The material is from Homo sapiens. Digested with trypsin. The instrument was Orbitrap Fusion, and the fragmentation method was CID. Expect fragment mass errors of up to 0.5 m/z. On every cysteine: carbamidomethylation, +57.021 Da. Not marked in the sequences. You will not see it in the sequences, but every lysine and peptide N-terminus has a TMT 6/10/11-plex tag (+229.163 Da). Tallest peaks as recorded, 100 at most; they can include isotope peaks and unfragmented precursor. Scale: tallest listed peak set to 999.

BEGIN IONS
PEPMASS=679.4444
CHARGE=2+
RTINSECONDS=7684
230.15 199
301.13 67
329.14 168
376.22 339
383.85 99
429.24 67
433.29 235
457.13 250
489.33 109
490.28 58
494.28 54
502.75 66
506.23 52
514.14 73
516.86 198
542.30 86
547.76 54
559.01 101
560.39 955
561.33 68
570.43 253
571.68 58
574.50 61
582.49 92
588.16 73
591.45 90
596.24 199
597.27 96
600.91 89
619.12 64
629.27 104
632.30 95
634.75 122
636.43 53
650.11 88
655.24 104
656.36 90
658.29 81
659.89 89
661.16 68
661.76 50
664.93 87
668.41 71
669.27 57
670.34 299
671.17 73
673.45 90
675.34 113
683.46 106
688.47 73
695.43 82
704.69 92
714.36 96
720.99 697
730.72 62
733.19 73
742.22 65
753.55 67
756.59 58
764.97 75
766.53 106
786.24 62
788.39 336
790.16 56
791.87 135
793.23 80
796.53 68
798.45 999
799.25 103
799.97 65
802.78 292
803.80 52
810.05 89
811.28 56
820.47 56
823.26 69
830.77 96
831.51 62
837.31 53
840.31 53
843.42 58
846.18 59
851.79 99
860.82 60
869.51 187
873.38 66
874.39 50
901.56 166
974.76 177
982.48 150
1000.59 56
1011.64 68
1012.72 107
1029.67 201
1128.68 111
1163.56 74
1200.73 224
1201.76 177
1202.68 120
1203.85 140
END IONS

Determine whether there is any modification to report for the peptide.
No, none.

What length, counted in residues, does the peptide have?
Residues: 8.

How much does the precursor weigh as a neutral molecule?
1356.874 Da. Working: subtract the proton mass 1.00728 from the m/z, then multiply by 2.

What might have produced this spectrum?
VQLIDALK
Confidence: almost certain
Alternative assignments: none in contention

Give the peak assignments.
  301.13 a1
  329.14 b1
  376.22 y1
  429.24 a2
  457.13 b2
  489.33 y2
  542.30 a3 or y3-18
  560.39 y3
  561.33 y3 13C
  570.43 b3
  670.34 prec-18^2
  675.34 y4
  683.46 b4
  788.39 y5
  798.45 b5
  869.51 b6
  901.56 y6
  982.48 b7
  1011.64 y7-18
  1029.67 y7